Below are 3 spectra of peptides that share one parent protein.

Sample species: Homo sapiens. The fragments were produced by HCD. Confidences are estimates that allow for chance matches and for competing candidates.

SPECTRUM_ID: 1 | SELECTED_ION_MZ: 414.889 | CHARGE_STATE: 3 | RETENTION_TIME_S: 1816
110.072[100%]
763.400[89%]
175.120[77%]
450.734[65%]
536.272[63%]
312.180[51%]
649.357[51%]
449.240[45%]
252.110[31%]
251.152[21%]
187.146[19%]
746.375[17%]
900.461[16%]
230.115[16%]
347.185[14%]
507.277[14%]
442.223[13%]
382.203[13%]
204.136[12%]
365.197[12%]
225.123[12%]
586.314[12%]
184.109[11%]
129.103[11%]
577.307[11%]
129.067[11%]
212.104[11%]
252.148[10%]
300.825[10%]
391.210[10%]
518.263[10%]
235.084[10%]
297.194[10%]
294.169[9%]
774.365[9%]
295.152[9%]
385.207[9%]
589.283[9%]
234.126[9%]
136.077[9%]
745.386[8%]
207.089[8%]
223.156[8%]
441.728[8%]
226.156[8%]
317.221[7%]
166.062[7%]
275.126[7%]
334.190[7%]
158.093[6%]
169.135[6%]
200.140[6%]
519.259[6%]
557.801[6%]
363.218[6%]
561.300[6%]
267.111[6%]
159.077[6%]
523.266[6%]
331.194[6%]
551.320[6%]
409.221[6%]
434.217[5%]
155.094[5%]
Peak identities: y1 (175.120), y2 (312.180), y3 (449.240), y3++ (225.123), y4 (536.272), y5 (649.357), y6 (763.400), y6++ (382.203), y7 (900.461), y7++ (450.734), y8++ (507.277), y9++ (557.801), y10++ (586.314), y10+++ (391.210), b2 (129.067), b3 (230.115), y1-NH3 (158.093), y2-H2O (294.169), y2-NH3 (295.152), y4-H2O (518.263), y6-H2O (745.386), y6-NH3 (746.375), y7-H2O++ (441.728), y7-NH3++ (442.223), y10-H2O++ (577.307), b3-H2O (212.104), internal-GT (159.077), internal-LH-CO (223.156), internal-LH (251.152), internal-HN (252.110), internal-HH (275.126), internal-LHN (365.197), internal-GTLH (409.221), H immonium (110.072)
Proposed sequence: AGTLHNLSHHR
How sure: 0.99

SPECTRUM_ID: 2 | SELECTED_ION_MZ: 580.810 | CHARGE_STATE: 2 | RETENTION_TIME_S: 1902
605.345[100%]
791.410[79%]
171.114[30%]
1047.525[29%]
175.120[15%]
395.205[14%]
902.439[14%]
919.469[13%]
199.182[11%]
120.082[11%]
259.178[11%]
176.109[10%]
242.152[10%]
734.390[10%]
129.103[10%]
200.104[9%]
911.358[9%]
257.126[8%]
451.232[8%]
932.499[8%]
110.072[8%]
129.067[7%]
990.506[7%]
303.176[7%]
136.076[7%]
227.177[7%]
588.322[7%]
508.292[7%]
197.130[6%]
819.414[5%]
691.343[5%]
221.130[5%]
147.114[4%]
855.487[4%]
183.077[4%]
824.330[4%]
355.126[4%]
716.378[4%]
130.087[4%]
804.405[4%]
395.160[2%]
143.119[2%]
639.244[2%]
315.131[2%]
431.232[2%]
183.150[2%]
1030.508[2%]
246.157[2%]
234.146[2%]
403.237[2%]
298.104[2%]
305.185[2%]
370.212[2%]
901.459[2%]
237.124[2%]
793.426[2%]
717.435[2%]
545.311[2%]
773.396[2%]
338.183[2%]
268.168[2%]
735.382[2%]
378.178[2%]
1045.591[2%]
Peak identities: y1 (175.120), y2 (338.183), y3 (395.205), y4 (508.292), y5 (605.345), y5++ (303.176), y6 (734.390), y7 (791.410), y8 (919.469), y9 (990.506), y10 (1047.525), b2 (171.114), b3 (242.152), b4 (370.212), y3-NH3 (378.178), y5-NH3 (588.322), y6-H2O (716.378), y7-H2O (773.396), y8-H2O (901.459), y8-NH3 (902.439), y8-H2O++ (451.232), y10-NH3 (1030.508), a2 (143.119), internal-GA (129.067), internal-AQ (200.104), internal-GAQ (257.126), internal-PLG (268.168), internal-QGE (315.131), internal-PLGY (431.232), Y immonium (136.076)
Proposed sequence: IGAQGEPLGYR
How sure: 0.99

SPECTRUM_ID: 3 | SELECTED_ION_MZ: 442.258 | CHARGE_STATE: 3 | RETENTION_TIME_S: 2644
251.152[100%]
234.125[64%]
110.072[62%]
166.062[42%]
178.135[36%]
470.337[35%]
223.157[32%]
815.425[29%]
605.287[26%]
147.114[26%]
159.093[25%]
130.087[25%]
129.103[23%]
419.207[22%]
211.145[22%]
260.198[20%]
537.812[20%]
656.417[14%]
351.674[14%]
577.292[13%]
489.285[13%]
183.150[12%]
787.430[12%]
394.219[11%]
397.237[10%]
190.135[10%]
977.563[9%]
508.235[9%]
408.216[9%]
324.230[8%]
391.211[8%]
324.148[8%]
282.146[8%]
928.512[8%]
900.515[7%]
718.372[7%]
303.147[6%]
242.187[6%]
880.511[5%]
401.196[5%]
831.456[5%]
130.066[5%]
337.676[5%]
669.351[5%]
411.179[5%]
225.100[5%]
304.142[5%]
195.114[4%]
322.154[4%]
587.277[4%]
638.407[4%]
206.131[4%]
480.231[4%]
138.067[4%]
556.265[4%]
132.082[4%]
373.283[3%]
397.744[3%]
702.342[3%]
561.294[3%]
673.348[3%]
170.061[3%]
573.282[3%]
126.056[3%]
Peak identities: y1 (147.114), y2 (260.198), y3 (373.283), y4 (470.337), y5 (656.417), y7 (880.511), y8 (977.563), y8++ (489.285), y9++ (537.812), b2 (251.152), b6 (669.351), y1-H2O (129.103), y1-NH3 (130.087), y2-H2O (242.187), a2 (223.157), internal-PL-CO (183.150), internal-PP (195.114), internal-PL (211.145), internal-SH (225.100), internal-PPS (282.146), internal-PSH-H2O (304.142), internal-PSH (322.154), internal-HW (324.148), internal-PLI (324.230), internal-SHW (411.179), internal-HPPS (419.207), internal-PSHW (508.235), internal-PPSHW (605.287), internal-PPSHWP (702.342), internal-PSHWPL (718.372), H immonium (110.072), W immonium (159.093)
Proposed sequence: LHPPSHWPLIK
How sure: 0.99

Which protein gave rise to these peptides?
Catenin beta-1 (CTNNB1, P35222).

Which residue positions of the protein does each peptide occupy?
AGTLHNLSHHR (215-225), LHPPSHWPLIK (498-508), IGAQGEPLGYR (700-710).

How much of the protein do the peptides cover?
4% of the sequence (33 out of 781 residues).